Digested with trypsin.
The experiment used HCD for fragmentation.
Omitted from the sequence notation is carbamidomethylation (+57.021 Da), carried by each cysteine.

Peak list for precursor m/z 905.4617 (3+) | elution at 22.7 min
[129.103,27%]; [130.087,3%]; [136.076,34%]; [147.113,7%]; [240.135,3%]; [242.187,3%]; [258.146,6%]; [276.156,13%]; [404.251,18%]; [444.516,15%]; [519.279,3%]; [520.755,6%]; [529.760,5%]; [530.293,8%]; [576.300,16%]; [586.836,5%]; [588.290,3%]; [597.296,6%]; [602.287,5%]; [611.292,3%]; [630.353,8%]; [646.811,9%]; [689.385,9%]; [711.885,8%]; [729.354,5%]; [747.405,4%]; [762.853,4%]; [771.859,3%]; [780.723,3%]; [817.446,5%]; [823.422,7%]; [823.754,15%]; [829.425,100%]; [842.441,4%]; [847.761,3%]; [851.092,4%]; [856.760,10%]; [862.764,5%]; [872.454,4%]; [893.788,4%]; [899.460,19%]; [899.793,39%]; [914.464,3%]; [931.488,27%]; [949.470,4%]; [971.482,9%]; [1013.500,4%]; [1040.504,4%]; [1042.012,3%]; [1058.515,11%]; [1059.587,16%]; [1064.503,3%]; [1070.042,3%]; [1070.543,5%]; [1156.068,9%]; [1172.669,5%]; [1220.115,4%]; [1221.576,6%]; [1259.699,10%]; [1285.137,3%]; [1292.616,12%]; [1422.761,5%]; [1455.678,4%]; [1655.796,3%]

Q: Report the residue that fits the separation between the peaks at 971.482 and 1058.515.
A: Delta = 87.033; match: serine (S) (residue mass 87.032).

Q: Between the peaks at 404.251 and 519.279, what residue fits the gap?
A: The interval measures 115.028 and matches aspartate (D), residue mass 115.027.

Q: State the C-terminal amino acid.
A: Lysine (K).

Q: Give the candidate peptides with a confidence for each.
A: {"IDTRNELESYAYSLKNQIGDKEK": "very high"}

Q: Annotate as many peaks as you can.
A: 829.425 -> y21+++, 899.793 -> precursor-NH3+++, 136.076 -> imm. Y, 129.103 -> y1-H2O, 931.488 -> y8, 899.460 -> precursor-H2O+++, 404.251 -> y3, 576.300 -> y5, 1059.587 -> y9, 276.156 -> y2, 1292.616 -> b11, 1058.515 -> b9, 1259.699 -> y11, 971.482 -> b8, 646.811 -> b11++, 1156.068 -> b20++, 689.385 -> y6, 711.885 -> y12++, 630.353 -> y11++, 530.293 -> y9++, 147.113 -> y1, 1221.576 -> b10, 258.146 -> y2-H2O, 520.755 -> b9-H2O++, 602.287 -> b10-H2O++, 729.354 -> b6, 1172.669 -> y10, 586.836 -> y10++, 1070.543 -> b18++ isotope, 1422.761 -> y12, 529.760 -> b9++, 817.446 -> y7, 1040.504 -> b9-H2O, 1455.678 -> b12, 747.405 -> y13++, 842.441 -> b7, 872.454 -> y15++, 1013.500 -> b17++, 949.470 -> b16++, 762.853 -> b13-H2O++, 1220.115 -> b21++, 611.292 -> b10++, 1655.796 -> b14, 1070.042 -> b18++, 771.859 -> b13++, 914.464 -> y8-NH3, 242.187 -> int. LK, 130.087 -> y1-NH3, 519.279 -> y4